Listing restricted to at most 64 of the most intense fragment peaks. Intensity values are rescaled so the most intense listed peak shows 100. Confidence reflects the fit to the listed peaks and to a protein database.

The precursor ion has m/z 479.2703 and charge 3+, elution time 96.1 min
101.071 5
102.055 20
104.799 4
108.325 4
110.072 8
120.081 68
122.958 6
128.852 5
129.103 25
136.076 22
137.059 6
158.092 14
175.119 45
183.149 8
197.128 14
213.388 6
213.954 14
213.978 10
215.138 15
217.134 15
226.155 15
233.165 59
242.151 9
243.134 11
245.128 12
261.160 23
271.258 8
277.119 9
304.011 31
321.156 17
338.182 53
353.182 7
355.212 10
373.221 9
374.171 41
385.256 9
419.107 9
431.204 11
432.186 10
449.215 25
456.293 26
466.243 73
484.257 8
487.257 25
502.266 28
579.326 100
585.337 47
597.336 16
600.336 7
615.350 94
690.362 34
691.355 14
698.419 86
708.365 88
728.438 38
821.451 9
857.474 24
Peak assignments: 175.119 (y1), 338.182 (y2), 466.243 (y3), 579.326 (y4), 708.365 (y5), 821.451 (y6), 226.155 (b2), 373.221 (b3), 502.266 (b4), 615.350 (b5), 728.438 (b6), 857.474 (b7), 158.092 (y1-17), 321.156 (y2-17), 449.215 (y3-17), 690.362 (y5-18), 355.212 (b3-18), 484.257 (b4-18), 597.336 (b5-18), 215.138 (int(EL-28)), 217.134 (int(PF-28)), 242.151 (int(LQ)), 243.134 (int(EL)), 245.128 (int(PF)), 277.119 (int(FE)), 374.171 (int(PFE)), 487.257 (int(PFEL)), 600.336 (int(PFELL)), 101.071 (imm. Q), 102.055 (imm. E), 120.081 (imm. F), 136.076 (imm. Y)
Rank 1: KPFELLELQYR - 0.99
Modifications: none; Precursor mass error: +1.4 ppm; Intensity explained: 68%; Backbone bonds with an ion: 9 of 10; Measured neutral mass: 1434.789 Da; Residues the ladder does not order: K1-P2

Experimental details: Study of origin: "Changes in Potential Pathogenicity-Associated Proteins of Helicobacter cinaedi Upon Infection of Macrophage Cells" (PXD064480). Sampled organism(s): Helicobacter cinaedi CCUG 18818 = ATCC BAA-847. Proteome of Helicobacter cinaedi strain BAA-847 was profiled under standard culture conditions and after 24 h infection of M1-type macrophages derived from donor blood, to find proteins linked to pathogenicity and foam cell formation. Experimental condition: strain: ATCC BAA-847. Digestion enzyme: trypsin. The mass spectrometer used for acquisition was Q Exactive HF.